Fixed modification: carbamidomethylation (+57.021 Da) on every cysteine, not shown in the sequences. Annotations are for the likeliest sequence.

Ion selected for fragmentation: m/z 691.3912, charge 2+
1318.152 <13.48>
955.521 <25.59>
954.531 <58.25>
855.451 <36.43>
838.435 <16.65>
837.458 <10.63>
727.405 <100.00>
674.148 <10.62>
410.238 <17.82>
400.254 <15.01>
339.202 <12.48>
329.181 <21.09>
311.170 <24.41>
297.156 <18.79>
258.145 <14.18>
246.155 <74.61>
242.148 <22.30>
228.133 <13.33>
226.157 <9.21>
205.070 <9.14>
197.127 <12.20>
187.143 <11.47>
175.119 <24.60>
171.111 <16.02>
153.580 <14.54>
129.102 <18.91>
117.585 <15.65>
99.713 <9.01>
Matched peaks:
| m/z | ion |
|---|---|
| 171.111 | b2 |
| 175.119 | y1 |
| 197.127 | internal PV |
| 228.133 | internal VQ |
| 242.148 | b3 |
| 246.155 | y2 |
| 258.145 | internal ASV |
| 311.170 | b4-H2O |
| 329.181 | b4 |
| 410.238 | b5-H2O |
| 727.405 | y7 |
| 837.458 | y8-H2O |
| 838.435 | y8-NH3 |
| 855.451 | y8 |
| 954.531 | y9 |
Sequences that fit:
1) LGASVVQPVLGDAR (confidence 0.99)
Mods: none | Chemical formula: C60H104N18O19 | Bond coverage: 8 of 13 | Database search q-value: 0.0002 | Precursor neutral mass: 1380.768 Da | Order taken from the database: L1-G2, P8-D12

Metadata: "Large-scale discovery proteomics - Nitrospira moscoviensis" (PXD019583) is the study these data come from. Biological source: Nitrospira moscoviensis. Sample conditions: run type: fraction series; strain: M-1; genome: NZ_CP011801.1; material: cells; medium: NOB mineral salts medium with nitrite; setting: membrane bioreactor, steady state; extract: soluble protein fraction, high pH reversed-phase fractionated; fraction: high pH fraction 5. Proteins were proteolysed with trypsin. MS used: Q Exactive.